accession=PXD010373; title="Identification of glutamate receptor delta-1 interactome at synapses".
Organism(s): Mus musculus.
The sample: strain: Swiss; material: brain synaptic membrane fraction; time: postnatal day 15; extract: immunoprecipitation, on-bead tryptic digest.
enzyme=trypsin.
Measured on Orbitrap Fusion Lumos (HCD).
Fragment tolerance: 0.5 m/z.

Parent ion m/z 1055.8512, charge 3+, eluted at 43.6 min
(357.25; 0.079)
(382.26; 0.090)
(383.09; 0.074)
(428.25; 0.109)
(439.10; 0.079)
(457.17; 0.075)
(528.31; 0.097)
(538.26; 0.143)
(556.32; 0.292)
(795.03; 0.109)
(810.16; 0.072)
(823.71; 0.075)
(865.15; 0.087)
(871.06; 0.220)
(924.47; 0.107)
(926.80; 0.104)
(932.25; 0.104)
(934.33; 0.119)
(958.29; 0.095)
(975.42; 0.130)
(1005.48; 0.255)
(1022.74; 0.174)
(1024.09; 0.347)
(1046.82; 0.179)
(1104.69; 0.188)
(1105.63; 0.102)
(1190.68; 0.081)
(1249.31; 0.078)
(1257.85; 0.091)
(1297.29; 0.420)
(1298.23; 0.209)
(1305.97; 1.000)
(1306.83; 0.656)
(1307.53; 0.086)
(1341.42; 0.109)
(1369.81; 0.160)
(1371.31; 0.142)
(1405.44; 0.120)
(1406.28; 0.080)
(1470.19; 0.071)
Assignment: AGVEAGAPPGRAPDQEETNTLVANTSNSNGLK
Certainty: high, 90%
Calculated mass: 3164.5334 Da
Intensity explained: 52%
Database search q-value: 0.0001
Protein's organism: Mus musculus
Fragment ions:
(357.25; 0.079) [b4]
(382.26; 0.090) [?]
(383.09; 0.074) [?]
(428.25; 0.109) [b5]
(439.10; 0.079) [?]
(457.17; 0.075) [a6]
(528.31; 0.097) [a7]
(538.26; 0.143) [b7-H2O]
(556.32; 0.292) [b7]
(795.03; 0.109) [?]
(810.16; 0.072) [?]
(823.71; 0.075) [?]
(865.15; 0.087) [?]
(871.06; 0.220) [y25+++]
(924.47; 0.107) [b19++]
(926.80; 0.104) [?]
(932.25; 0.104) [?]
(934.33; 0.119) [y9]
(958.29; 0.095) [?]
(975.42; 0.130) [b20++]
(1005.48; 0.255) [y10]
(1022.74; 0.174) [b21-H2O++]
(1024.09; 0.347) [?]
(1046.82; 0.179) [?]
(1104.69; 0.188) [y11]
(1105.63; 0.102) [y11 isotope]
(1190.68; 0.081) [?]
(1249.31; 0.078) [?]
(1257.85; 0.091) [?]
(1297.29; 0.420) [?]
(1298.23; 0.209) [?]
(1305.97; 1.000) [y25++]
(1306.83; 0.656) [?]
(1307.53; 0.086) [?]
(1341.42; 0.109) [y26++]
(1369.81; 0.160) [y27++]
(1371.31; 0.142) [?]
(1405.44; 0.120) [y28++]
(1406.28; 0.080) [?]
(1470.19; 0.071) [y29++]